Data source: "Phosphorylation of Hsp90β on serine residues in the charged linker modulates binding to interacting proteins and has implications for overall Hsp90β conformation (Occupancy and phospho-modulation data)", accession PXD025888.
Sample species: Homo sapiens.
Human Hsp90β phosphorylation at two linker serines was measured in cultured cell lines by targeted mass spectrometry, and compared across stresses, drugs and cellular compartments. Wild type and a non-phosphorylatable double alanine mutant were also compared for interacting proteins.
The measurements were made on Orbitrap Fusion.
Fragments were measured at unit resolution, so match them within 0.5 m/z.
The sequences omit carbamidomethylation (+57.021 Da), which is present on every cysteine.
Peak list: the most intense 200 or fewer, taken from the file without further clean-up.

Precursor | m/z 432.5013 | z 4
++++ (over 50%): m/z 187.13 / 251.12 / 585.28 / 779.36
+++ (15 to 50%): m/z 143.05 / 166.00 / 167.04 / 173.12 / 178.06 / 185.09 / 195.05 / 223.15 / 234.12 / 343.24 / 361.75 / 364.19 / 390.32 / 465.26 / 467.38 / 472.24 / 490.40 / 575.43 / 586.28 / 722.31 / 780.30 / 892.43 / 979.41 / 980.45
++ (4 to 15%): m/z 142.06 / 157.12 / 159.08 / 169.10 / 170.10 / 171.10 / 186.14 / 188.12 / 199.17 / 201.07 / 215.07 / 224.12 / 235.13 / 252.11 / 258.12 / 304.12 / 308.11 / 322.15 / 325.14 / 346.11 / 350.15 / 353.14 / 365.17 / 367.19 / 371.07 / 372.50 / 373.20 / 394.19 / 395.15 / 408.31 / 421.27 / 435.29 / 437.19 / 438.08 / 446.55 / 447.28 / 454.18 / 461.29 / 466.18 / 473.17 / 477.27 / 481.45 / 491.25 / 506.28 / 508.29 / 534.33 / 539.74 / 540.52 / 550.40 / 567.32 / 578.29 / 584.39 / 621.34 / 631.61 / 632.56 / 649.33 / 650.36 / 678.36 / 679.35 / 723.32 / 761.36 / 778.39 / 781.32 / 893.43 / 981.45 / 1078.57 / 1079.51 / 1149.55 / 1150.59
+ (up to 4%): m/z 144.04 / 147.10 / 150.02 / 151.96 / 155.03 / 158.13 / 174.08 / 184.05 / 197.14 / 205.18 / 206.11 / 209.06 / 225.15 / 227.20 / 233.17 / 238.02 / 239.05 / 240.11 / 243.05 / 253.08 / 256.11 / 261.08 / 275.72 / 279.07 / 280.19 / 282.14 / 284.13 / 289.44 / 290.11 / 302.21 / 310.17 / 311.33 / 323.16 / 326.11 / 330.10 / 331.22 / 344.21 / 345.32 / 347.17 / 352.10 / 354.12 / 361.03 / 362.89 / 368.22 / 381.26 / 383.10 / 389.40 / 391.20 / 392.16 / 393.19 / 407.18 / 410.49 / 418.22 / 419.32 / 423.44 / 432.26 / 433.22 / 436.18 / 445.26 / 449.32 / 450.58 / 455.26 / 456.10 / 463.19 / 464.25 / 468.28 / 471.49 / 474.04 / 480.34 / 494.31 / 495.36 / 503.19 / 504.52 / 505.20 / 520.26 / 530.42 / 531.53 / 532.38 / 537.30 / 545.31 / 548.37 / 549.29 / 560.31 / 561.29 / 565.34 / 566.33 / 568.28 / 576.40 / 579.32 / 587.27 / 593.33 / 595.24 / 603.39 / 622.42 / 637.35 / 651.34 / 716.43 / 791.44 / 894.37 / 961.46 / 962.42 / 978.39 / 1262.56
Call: TLLHLAVSLGHLESAR[Label:13C(6)15N(4)]
Match confidence: secure, 99%
Also possible: none found
Molecular formula: C70[13C]6H129N19[15N]4O22 | Calculated monoisotopic mass: 1725.9765 Da | Precursor error: -0.2 ppm | Bond coverage: 14 of 15
Peak labels: y1 185.09; a2 187.13; b2 215.07; y2 256.11; y3 343.24; y6 2+ 361.75; y7 2+ 390.32; y8 2+ 446.55; b4 465.26; y13 3+ 467.38; y4 472.24; y4 iso1 473.17; y9 2+ 490.40; y10 2+ 539.74; y11 2+ 575.43; b5 578.29; y5 585.28; y5 iso1 586.28; b6 649.33; y6 722.31; y6 iso1 723.32; y7 779.36; y7 iso1 780.30; y8 892.43; y8 iso1 893.43; y9 979.41; y9 iso1 980.45; y10 1078.57; y10 iso1 1079.51; y11 1149.55; y11 iso1 1150.59